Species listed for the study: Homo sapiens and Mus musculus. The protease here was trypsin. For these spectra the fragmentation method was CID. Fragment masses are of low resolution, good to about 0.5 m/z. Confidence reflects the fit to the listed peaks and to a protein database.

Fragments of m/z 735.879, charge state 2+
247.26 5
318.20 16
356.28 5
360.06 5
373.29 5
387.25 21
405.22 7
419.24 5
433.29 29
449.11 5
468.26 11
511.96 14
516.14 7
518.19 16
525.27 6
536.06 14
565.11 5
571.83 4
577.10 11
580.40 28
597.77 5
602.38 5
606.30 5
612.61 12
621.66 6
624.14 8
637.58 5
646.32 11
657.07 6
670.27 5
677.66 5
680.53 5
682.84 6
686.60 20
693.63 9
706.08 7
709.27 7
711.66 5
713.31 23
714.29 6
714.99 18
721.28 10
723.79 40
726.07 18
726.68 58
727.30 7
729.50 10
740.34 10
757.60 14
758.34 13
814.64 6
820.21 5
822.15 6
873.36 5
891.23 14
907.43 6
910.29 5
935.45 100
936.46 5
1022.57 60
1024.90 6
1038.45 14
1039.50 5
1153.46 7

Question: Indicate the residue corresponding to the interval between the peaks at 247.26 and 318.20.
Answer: Gap: 70.94 | Match: alanine (A) | Residue mass: 71.04

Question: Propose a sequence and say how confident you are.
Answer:
#1 VFAMSPEEFGK(+229.16) (99%)

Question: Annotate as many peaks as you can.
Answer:
b2	247.26
b3	318.20
y2	433.29
b4	449.11
y6 2+	468.26
y7 2+	511.96
b5-H2O	518.19
y3	580.40
y10 2+	686.60
y4	709.27
prec-H2O 2+	726.68
b8-H2O	873.36
y6	935.45
y6 isotope	936.46
y7	1022.57
b9	1038.45
b9 isotope	1039.50